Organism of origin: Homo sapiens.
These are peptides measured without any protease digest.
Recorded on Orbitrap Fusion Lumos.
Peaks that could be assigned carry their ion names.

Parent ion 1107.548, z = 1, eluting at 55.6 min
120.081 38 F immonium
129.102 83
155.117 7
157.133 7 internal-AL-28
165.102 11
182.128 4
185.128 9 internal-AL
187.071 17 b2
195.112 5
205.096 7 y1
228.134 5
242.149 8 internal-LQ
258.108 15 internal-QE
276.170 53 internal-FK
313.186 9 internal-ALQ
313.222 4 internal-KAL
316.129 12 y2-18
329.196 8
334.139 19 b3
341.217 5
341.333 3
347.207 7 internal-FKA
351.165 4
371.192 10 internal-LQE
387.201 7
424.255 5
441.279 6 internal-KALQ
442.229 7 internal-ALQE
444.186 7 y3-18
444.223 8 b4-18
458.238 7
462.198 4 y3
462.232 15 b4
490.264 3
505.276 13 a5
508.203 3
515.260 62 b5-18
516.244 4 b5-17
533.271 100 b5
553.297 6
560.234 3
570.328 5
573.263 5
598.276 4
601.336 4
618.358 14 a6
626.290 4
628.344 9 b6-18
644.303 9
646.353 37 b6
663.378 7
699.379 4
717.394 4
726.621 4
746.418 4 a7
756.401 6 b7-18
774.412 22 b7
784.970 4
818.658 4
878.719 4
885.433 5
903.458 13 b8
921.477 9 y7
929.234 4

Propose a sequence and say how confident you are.
1. GEFKALQEW: 99%

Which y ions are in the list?
y1, y3 and y7.

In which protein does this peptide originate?
DNA-directed RNA polymerase II subunit RPB1 (POLR2A, P24928), residues 1326 to 1334.

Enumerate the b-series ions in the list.
b2, b3, b4, b5, b6, b7 and b8.

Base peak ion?
m/z: 533.271 | Ion: b5 | Description: the first 5 residues (GEFKA), charge 1+